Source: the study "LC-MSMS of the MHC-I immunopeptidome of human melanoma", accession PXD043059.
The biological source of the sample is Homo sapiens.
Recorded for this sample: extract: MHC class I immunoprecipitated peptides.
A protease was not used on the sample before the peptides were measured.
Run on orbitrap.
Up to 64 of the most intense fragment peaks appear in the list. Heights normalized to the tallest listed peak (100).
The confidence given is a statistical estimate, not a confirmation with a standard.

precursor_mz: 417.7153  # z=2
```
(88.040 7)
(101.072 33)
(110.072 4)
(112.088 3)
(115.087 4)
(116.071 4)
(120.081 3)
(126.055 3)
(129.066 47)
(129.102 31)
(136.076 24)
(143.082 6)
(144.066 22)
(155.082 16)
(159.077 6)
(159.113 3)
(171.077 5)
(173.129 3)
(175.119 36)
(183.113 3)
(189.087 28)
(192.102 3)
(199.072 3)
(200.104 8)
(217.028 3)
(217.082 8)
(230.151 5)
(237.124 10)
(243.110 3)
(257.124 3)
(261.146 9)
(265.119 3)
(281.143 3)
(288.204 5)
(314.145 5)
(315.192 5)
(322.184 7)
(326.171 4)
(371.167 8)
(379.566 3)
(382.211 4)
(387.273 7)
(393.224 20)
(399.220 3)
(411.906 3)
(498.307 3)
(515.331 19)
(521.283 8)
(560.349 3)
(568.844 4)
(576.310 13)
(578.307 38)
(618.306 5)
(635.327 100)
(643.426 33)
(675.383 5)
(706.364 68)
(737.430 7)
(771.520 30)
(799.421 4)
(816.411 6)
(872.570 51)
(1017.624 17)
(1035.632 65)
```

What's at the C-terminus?
Arginine, written R.

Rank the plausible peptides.
GAAGGQAFR
Match confidence: 99%
Close rivals: -

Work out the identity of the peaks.
y6 at 635.33, y7 at 706.36, b2 at 129.07, y5 at 578.31, y1 at 175.12, a2 at 101.07, y3 at 393.22, y4++ at 261.15, y4 at 521.28, b3 at 200.10, y2 at 322.18, internal AA at 143.08, b5 at 314.15, y6-NH3 at 618.31, internal AA-CO at 115.09, Imm-F at 120.08, y5-NH3++ at 281.14, internal GGQ at 243.11, b4 at 257.12, Imm-R-NH3 at 112.09
Probably co-isolated: DTYTKKQVLR (3+, m/z 417.91): b2 at 217.08, y2 at 288.20, y3 at 387.27, y4 at 515.33, y5 at 643.43, y6 at 771.52, y7 at 872.57, y8 at 1035.63